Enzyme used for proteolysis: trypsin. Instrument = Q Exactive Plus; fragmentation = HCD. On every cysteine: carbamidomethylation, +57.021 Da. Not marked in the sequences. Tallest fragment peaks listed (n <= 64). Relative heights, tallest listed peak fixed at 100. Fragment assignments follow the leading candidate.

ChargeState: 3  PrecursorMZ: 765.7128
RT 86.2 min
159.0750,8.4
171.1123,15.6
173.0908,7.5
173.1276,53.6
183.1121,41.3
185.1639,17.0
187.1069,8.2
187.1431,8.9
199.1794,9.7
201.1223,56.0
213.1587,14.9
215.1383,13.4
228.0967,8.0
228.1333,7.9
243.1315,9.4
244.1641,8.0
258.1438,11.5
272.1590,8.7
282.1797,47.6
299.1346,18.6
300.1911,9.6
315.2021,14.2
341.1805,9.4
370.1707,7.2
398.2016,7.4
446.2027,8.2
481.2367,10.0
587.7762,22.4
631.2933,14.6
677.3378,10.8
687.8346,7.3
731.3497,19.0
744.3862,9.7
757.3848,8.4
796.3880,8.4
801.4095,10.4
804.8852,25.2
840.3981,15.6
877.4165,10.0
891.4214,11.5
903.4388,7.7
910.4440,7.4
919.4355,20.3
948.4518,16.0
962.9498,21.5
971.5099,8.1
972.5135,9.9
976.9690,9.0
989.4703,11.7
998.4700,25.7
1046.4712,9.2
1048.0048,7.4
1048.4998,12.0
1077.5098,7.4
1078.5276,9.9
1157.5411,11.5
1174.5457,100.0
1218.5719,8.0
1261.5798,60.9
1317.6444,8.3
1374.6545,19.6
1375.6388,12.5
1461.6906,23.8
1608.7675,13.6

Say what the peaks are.
677.3378 (y5), 877.4165 (y7), 948.4518 (y8), 1174.5457 (y10), 587.7762 (y10²⁺), 1261.5798 (y11), 631.2933 (y11²⁺), 1374.6545 (y12), 687.8346 (y12²⁺), 1461.6906 (y13), 731.3497 (y13²⁺), 1608.7675 (y14), 804.8852 (y14²⁺), 840.3981 (y15²⁺), 919.4355 (y17²⁺), 962.9498 (y18²⁺), 998.4700 (y19²⁺), 1048.0048 (y20²⁺), 201.1223 (b2), 300.1911 (b3), 258.1438 (y2-H2O), 989.4703 (y19-H2O²⁺), 183.1121 (b2-H2O), 282.1797 (b3-H2O), 173.1276 (a2), 159.0750 (internal AS), 171.1123 (internal VA), 173.0908 (internal TA), 272.1590 (internal TVA), 1048.4998 (y20²⁺ M+1)

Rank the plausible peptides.
VTVASGTAFSLSPEAAERMNEK
Posterior probability: 0.99

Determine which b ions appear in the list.
b2 and b3.

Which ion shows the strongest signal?
Peak m/z 1174.5457 -> y10: the last 10 residues (PEAAERMNEK), charge 1+.

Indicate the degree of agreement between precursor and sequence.
Error -2.0 ppm vs. calculated m/z 765.7144.